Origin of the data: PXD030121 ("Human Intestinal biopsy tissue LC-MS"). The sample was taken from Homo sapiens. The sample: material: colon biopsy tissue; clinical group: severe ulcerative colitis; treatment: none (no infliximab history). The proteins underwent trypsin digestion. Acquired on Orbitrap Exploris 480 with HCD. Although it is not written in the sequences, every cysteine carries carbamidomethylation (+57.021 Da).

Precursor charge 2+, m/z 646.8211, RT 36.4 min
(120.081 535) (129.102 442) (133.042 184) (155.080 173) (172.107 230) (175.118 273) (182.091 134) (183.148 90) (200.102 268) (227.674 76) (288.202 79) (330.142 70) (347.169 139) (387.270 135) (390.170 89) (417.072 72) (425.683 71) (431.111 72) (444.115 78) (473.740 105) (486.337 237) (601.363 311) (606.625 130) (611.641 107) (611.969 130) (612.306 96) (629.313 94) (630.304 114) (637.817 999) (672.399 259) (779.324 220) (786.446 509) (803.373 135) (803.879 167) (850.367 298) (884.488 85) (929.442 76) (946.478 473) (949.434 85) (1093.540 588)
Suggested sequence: QAFCNADVVIR
Confidence: 0.99
Other possibilities: none in contention
Elemental formula: C55H89N17O17S; Monoisotopic mass: 1291.6343 Da; Error: -5.1 ppm; Species: Homo sapiens; Residues the ladder does not order: Q1-A2
Matched peaks: 175.118 = y1 | 288.202 = y2 | 387.270 = y3 | 486.337 = y4 | 601.363 = y5 | 672.399 = y6 | 786.446 = y7 | 946.478 = y8 | 473.740 = y8^2 | 1093.540 = y9 | 200.102 = b2 | 347.169 = b3 | 929.442 = y8-17 | 182.091 = b2-18 | 330.142 = b3-17 | 172.107 = a2 | 637.817 = parent-18^2 | 120.081 = immonium F | 133.042 = immonium C(cam)